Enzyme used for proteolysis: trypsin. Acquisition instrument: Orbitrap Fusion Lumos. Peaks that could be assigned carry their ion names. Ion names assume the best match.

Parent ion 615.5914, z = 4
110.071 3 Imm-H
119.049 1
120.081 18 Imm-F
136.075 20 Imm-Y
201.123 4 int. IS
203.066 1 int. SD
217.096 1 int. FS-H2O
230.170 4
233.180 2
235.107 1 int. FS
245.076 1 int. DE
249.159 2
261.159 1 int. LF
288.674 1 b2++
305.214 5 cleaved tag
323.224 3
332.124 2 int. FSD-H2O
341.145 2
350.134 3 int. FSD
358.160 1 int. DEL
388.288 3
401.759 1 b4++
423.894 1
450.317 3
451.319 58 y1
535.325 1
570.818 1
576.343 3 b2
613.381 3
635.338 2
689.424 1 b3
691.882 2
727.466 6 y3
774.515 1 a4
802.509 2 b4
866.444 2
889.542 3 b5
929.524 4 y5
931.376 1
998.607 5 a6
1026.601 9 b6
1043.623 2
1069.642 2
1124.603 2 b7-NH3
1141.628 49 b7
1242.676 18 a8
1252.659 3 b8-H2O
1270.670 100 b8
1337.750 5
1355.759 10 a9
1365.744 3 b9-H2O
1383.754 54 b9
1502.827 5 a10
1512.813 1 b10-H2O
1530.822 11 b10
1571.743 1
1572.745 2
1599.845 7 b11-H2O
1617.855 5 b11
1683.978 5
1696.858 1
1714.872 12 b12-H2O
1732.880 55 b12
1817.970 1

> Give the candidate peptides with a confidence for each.
[TMTpro]-RDLISHDELFSDIYK[TMTpro], probability 0.99

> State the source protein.
Translationally-controlled tumor protein (Tpt1, P63028), residues 5 to 19.